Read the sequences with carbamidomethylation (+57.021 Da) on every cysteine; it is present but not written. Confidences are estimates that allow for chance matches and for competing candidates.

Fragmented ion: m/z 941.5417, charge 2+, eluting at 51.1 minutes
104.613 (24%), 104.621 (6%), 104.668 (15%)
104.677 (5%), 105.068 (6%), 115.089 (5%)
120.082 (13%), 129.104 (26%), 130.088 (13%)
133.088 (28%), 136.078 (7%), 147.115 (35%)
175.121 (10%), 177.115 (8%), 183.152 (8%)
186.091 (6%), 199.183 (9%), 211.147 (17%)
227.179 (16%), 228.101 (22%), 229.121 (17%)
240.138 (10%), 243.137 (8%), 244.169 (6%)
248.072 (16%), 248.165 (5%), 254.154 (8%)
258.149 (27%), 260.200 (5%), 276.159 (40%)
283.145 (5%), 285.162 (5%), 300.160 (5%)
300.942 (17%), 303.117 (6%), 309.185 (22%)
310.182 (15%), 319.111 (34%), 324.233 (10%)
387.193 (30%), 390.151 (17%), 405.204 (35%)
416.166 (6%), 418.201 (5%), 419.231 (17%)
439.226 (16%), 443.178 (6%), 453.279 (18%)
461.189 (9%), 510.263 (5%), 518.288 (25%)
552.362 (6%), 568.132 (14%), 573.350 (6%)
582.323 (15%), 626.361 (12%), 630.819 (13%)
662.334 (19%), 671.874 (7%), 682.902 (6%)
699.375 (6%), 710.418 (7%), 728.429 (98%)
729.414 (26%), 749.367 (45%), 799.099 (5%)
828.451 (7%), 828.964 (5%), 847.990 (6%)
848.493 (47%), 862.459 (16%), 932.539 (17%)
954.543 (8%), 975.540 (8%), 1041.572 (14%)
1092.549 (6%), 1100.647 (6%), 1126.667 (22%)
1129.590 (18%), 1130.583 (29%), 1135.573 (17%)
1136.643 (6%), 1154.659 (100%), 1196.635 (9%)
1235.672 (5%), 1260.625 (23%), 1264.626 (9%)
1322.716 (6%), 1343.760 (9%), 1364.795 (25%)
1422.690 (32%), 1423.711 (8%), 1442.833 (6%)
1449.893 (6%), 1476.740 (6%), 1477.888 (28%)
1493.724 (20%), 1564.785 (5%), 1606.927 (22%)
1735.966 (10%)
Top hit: LILAEREESIPLIEEK
Conf.: 0.99
Competing matches: none found
PTMs: none
Matched intensity: 44%
Cleavages seen: 10 of 15
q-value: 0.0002
Source protein: Histidine phosphatase family protein (CKN69_02315, A0A2R8A408)
Protein's organism: Carnobacterium divergens
What each peak is:
y(1) 147.12
y(2) 276.16
y(3) 405.20
y(4) 518.29
y(6) 728.43
y(11)(2+) 671.87
y(14)(2+) 828.45
b(2) 227.18
b(8) 954.54
b(9) 1041.57
b(10) 1154.66
b(11)(2+) 626.36
b(12) 1364.80
b(12)(2+) 682.90
b(13) 1477.89
b(14) 1606.93
b(15) 1735.97
y(1)-H2O 129.10
y(1)-NH3 130.09
y(2)-H2O 258.15
y(3)-H2O 387.19
y(6)-H2O 710.42
b(10)-H2O 1136.64
a(2) 199.18
a(10) 1126.67
a(13) 1449.89
precursor-H2O(2+) 932.54
internal IPL 324.23
internal PLIE 453.28
internal PLIEE 582.32

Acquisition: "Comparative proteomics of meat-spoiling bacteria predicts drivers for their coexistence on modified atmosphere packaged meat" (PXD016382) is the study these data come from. Conditions of this sample: material: bacterial cells; medium: meat simulation medium; time: exponential growth phase. The protease here was trypsin. How were the spectra acquired? On Q Exactive HF-X, using HCD.